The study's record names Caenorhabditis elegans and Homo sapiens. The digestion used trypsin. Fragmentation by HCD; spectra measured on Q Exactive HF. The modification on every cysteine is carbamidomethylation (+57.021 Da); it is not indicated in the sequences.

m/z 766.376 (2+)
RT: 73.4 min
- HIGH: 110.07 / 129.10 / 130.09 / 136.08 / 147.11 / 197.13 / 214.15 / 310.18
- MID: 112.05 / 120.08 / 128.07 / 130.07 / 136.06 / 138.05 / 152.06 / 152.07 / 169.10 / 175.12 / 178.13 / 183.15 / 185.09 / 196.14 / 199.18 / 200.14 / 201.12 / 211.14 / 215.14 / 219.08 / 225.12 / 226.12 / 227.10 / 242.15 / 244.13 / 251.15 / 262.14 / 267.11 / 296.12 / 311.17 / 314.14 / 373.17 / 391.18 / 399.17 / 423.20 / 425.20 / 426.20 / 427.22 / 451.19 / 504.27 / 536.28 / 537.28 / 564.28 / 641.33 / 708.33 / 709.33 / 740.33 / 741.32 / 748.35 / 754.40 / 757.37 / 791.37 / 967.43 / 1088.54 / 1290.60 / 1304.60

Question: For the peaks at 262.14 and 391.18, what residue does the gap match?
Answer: That is a gap of 129.04, so it matches glutamate (E) (residue mass 129.04).

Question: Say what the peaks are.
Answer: 110.07: Imm-H; 129.10: y(1)-H2O; 130.09: y(1)-NH3; 136.08: Imm-Y; 147.11: y(1); 201.12: internal-LS; 214.15: a(2); 225.12: b(2)-NH3; 242.15: b(2); 244.13: y(2)-H2O; 251.15: internal-IH; 262.14: y(2); 311.17: b(3)-H2O; 373.17: y(3)-H2O; 391.18: y(3); 426.20: b(4)-H2O; 504.27: y(4); 641.33: y(5); 757.37: precursor-H2O++; 1088.54: y(9); 1290.60: y(11)

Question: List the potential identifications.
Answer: QLSDGNYIHLEDK
Chance of being right: 0.99

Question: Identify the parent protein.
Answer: AIP3 domain-containing protein (C14F11.4, B3WFT8, Caenorhabditis elegans), residues 187 to 199.

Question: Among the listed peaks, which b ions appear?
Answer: b2.

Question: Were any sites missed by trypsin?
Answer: No.

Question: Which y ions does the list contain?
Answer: y1, y2, y3, y4, y5, y9 and y11.